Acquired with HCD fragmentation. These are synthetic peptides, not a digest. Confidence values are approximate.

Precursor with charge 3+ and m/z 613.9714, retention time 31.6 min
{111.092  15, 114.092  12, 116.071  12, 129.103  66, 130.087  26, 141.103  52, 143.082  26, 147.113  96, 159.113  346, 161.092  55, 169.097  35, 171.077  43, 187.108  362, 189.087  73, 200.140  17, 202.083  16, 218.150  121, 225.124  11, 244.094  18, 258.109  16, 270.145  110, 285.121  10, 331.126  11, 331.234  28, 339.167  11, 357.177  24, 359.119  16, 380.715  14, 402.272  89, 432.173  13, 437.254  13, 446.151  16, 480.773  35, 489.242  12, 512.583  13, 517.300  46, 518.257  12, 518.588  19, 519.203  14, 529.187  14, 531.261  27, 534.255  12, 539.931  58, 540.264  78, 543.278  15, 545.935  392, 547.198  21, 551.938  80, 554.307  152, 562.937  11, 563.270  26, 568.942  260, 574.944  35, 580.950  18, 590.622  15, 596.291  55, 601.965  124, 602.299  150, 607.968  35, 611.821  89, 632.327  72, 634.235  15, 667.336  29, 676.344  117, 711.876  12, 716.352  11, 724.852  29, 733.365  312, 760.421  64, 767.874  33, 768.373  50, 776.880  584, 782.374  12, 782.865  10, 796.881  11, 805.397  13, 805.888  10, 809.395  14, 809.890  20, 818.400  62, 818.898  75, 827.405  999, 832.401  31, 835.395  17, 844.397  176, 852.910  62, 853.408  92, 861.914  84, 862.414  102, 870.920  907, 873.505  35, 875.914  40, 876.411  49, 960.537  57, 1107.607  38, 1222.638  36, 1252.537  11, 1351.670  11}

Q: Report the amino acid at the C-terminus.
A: Residue: lysine (K).

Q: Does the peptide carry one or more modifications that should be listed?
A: Negative.

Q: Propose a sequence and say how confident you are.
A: VSTSNEDFSLKDDALAK
Confidence: secure

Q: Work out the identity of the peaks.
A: y1-H2O 129.103 | y1-NH3 130.087 | y1 147.113 | a2 159.113 | int. ST-CO 161.092 | b2-H2O 169.097 | int. ST-H2O 171.077 | b2 187.108 | int. ST 189.087 | y2-H2O 200.140 | int. SN 202.083 | y2 218.150 | int. NE 244.094 | b3-H2O 270.145 | int. SNE 331.126 | y3 331.234 | b4-H2O 357.177 | int. NED 359.119 | y7^2 380.715 | y4 402.272 | int. TSNE 432.173 | y8^2 437.254 | int. SNED 446.151 | y9^2 480.773 | y5 517.300 | y14^3 518.257 | y14^3 iso1 518.588 | y15^3 551.938 | y10^2 554.307 | y16^3 580.950 | p-H2O^3 607.968 | y11^2 611.821 | y6 632.327 | y12-H2O^2 667.336 | y12^2 676.344 | y13-NH3^2 724.852 | y13^2 733.365 | y7 760.421 | y14-H2O^2 767.874 | y14-NH3^2 768.373 | y14^2 776.880 | y15-H2O^2 818.400 | y15-NH3^2 818.898 | y15^2 827.405 | y16-H2O^2 861.914 | y16-NH3^2 862.414 | y16^2 870.920 | y8 873.505 | y9 960.537 | y10 1107.607 | y11 1222.638 | y12 1351.670